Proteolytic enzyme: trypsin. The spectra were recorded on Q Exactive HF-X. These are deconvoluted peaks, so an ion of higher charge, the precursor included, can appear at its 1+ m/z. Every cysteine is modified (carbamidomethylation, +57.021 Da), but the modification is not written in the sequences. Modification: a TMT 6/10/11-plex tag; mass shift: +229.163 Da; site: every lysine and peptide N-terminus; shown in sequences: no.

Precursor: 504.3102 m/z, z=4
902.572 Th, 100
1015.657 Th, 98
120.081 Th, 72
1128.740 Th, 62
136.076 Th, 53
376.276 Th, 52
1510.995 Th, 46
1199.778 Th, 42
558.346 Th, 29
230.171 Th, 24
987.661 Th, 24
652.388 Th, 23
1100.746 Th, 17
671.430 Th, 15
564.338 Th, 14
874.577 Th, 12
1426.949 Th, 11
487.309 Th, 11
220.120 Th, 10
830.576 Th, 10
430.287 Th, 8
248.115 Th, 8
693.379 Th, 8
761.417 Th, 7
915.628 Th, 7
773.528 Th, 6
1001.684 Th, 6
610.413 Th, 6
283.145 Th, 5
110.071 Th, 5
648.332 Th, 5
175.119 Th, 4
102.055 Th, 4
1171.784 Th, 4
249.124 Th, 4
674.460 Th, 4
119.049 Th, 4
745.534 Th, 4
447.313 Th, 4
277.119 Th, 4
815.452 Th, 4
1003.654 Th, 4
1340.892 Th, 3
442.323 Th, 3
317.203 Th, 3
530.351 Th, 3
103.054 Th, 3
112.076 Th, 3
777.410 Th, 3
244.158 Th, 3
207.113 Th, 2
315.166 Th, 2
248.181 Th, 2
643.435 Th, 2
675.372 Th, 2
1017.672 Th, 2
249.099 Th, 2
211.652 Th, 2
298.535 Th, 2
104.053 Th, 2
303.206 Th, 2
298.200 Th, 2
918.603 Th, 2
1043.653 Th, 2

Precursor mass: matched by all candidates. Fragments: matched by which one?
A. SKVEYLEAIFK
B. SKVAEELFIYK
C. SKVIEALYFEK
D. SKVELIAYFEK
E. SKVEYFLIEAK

The answer is D. Matched b and y ions stand at 5 for A, 5 for B, 8 for C, 10 for D and 6 for E.

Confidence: confident
Interpreted peaks:
376.28	y1
652.39	y3
815.45	y4
317.20	b1
674.46	b2
773.53	b3
902.57	b4
1015.66	b5
1128.74	b6
1199.78	b7
487.31	y2-H2O
244.16	y2-H2O++
745.53	a3
874.58	a4
987.66	a5
1100.75	a6
1171.78	a7
249.12	internal FE-CO
277.12	internal FE
102.06	immonium E
120.08	immonium F
136.08	immonium Y
230.17	whole tag